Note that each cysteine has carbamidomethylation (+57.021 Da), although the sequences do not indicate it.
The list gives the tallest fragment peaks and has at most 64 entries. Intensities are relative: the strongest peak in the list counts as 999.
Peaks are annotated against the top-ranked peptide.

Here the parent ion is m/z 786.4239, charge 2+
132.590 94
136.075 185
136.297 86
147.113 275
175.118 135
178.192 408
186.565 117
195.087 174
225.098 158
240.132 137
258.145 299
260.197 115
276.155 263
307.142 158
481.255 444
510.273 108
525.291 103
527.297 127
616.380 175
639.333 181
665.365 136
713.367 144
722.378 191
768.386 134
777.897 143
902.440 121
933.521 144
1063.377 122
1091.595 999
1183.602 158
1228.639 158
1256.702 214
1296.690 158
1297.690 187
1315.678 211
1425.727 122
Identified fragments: 147.113 y1 | 276.155 y2 | 639.333 y5 | 1091.595 y9 | 1228.639 y10 | 1315.678 y11 | 722.378 y12²⁺ | 481.255 b4 | 933.521 b8 | 1183.602 b10 | 1296.690 b11 | 1425.727 b12 | 713.367 b12²⁺ | 258.145 y2-H2O | 1297.690 y11-H2O | 240.132 b2-NH3 | 777.897 parent-NH3²⁺ | 225.098 int(SH) | 136.075 Y immonium
Proposed peptides:
1. KQSHPEIISYLEK (very high, 99%)
Precursor mass error: -1.4 ppm; Source protein: LETM1 domain-containing protein 1 (LETMD1, Q6P1Q0); Protein positions: 188-200; Organism: Homo sapiens; Stretches of unproven order: P5-I8, S9-Y10

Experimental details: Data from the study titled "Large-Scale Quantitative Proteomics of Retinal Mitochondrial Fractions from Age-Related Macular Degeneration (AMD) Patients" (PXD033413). The sample comes from Homo sapiens. Conditions of this sample: material: retinal pigment epithelium, organelle-enriched fraction; clinical group: early AMD (Minnesota Grading System stage 2). The protease used was trypsin. Which instrument? Orbitrap Fusion Lumos.